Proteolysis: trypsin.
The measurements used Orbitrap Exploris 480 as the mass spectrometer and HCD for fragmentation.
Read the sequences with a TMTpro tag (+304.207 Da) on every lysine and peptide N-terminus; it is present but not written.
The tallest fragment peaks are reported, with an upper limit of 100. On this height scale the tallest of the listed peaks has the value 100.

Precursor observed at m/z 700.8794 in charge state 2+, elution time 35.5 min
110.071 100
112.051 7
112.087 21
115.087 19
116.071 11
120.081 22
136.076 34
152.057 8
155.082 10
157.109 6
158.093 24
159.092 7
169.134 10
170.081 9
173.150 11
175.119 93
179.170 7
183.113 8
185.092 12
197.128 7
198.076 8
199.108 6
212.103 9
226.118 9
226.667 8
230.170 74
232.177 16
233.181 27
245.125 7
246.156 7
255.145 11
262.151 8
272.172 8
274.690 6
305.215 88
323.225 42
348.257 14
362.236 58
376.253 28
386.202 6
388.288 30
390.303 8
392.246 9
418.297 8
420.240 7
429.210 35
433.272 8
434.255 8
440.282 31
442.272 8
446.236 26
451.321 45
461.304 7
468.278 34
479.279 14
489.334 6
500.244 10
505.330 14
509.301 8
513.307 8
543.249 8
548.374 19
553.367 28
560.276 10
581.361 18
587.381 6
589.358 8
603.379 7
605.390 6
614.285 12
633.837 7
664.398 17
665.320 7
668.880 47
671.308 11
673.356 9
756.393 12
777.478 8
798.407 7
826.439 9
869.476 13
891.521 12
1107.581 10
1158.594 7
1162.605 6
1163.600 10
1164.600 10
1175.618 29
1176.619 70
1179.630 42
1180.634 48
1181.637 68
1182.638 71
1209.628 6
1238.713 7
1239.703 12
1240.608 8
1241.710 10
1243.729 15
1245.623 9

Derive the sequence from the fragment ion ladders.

The precursor m/z of 700.8794 at charge 2+ translates to a neutral mass of 1399.744 Da.

y-ion ladder, read starting at the C-terminus, from H2O plus a proton (19.018):
y1 175.119: +156.101 = R
y2 262.151: +87.032 = S
y4 446.236: +184.085 = possibly P + S
y5 560.276: +114.040 = N
y6 673.356: +113.080 = L/I
Taking the last y ion from MH+ leaves 727.40 = an open gap

Reading from the N-terminal end, the b series starts at a proton (1.007):
b1 468.278: +467.271 = Y with the terminal +304.21
b2 581.361: +113.083 = L/I

Joining the ladders at b 581.361 and y 673.356: 147.04 = M(+15.99)

Combined: YLM(+15.99)LN<gap 184.085>SR. These steps give only the mass of each gap. Each L may be isoleucine.

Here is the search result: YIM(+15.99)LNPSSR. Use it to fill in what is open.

184.085: PS, 184.085 by calculation
Total: 1399.745 Da calculated, 1399.744 Da from the precursor.

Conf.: confident
Assigned peaks: {"y1": 175.119, "intact tag": 305.215, "prec-CH4SO^2+": 668.880, "y4-NH3": 429.210, "imm. Y": 136.076, "b1": 468.278, "a1": 440.282, "a2": 553.367, "y4": 446.236, "y1-NH3": 158.093, "imm. R-NH3": 112.087, "b2": 581.361, "b3-CH4SO": 664.398, "b5-CH4SO": 891.521, "y5": 560.276, "y6": 673.356, "b4-CH4SO": 777.478, "y2": 262.151, "y5-NH3": 543.249, "y2-NH3": 245.125, "y1-H2O": 157.109}